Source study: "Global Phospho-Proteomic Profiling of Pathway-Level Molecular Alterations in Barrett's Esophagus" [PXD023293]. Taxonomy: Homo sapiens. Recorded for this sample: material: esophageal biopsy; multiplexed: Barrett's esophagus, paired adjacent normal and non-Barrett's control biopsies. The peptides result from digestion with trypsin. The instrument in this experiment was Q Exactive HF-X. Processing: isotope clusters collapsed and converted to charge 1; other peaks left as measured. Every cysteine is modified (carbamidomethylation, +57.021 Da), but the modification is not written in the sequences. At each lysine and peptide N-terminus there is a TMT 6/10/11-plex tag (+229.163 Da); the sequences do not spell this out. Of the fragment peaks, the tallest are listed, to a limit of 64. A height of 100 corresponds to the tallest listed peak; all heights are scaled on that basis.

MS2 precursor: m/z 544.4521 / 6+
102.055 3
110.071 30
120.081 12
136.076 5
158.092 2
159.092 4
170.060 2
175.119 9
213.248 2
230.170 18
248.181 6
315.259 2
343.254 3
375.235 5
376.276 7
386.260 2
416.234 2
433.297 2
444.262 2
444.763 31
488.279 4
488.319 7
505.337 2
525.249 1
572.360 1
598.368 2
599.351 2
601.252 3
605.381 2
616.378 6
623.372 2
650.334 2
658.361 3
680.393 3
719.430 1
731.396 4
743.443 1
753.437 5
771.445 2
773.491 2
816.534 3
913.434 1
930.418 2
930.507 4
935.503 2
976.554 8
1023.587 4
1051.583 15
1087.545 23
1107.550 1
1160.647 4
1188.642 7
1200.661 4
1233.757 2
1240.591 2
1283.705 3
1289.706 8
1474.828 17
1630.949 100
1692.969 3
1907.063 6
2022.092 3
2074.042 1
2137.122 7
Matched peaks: 444.763 (b4++) | 110.071 (imm H) | 230.170 (cleaved tag) | 1051.583 (b5) | 120.081 (imm F) | 175.119 (y1) | 488.319 (y4) | 1188.642 (b6) | 2137.122 (b12) | 1907.063 (b10) | 616.378 (y5) | 136.076 (imm Y) | 753.437 (y6) | 375.235 (y3) | 1023.587 (a5) | 1160.647 (a6) | 2022.092 (b11) | 102.055 (imm E) | 1692.969 (b8) | 1240.591 (y10) | 416.234 (b2) | 158.092 (y1-NH3) | 599.351 (y5-NH3) | 773.491 (b3) | 598.368 (y5-H2O) | 719.430 (int FKVD) | 2074.042 (y15) | 572.360 (int KVD) | 1107.550 (y9-H2O)
Possible identities:
1) ADKDYHFKVDN(deam)DENEHQLSLR	very strong
Elemental formula: C134[13C]12H224N35[15N]3O46 | Mass error: +0.6 ppm | Share of listed intensity explained: 45% | Backbone bonds with an ion: 14 of 20 | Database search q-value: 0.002 | Source protein: Nucleophosmin (NPM1, P06748) | Position in protein: 25-45 | Taxon: Homo sapiens | Neutral mass: 3260.669 Da | Residues whose order the peaks leave open: A1-D2, F7-K8, V9-D10, E13-E15, S19-L20